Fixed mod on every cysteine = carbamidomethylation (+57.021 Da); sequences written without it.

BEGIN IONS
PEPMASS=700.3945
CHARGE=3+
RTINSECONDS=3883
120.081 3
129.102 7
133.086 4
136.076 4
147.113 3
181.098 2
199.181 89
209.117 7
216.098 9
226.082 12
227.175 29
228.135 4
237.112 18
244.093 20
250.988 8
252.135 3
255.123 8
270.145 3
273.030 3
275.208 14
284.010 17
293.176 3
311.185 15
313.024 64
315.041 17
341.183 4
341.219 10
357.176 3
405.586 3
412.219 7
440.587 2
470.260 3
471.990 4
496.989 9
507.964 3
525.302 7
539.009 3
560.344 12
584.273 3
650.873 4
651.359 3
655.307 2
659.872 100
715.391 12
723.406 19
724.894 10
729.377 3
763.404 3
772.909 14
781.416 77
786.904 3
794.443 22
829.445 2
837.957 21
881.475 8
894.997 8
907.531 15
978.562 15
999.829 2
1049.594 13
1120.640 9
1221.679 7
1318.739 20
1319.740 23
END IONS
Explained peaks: 147.113 [y1 +K], 275.208 [y2 +K], 560.344 [y5 +GLD], 723.406 [y6 +Y], 794.443 [y7 +A], 907.531 [y8 +I], 978.562 [y9 +A], 1049.594 [y10 +A], 525.302 [y10++], 1120.640 [y11 +A], 1221.679 [y12 +T], 1318.739 [y13 +P], 659.872 [y13++], 781.416 [y15++ +NE], 837.957 [y16++ +I], 129.102 [y1-H2O], 650.873 [y13-H2O++], 651.359 [y13-NH3++], 715.391 [y14-H2O++], 772.909 [y15-NH3++], 829.445 [y16-NH3++], 199.181 [int(II-CO)], 216.098 [int(NE-CO)], 226.082 [int(NE-H2O)], 227.175 [int(II)], 228.135 [int(IN)], 244.093 [int(NE)], 252.135 [int(PTA-H2O)], 270.145 [int(PTA)], 341.183 [int(PTAA)], 341.219 [int(IIN)], 357.176 [int(INE)], 412.219 [int(PTAAA)], 470.260 [int(IINE)], 136.076 [immonium Y], 1319.740 [y13 isotope]
Ranked matches:
1. [+42.0106]-LRIINEPTAAAIAYGLDKK (0.90)
PTMs: acetylation on the N-terminus | Theoretical neutral mass: 2098.1786 Da | Precursor error: -8.1 ppm | Matched intensity: 72% | Order not shown by the fragments: L1-I3, N5-E6, G15-D17

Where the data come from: Species: Homo sapiens. Method used for fragmentation: HCD.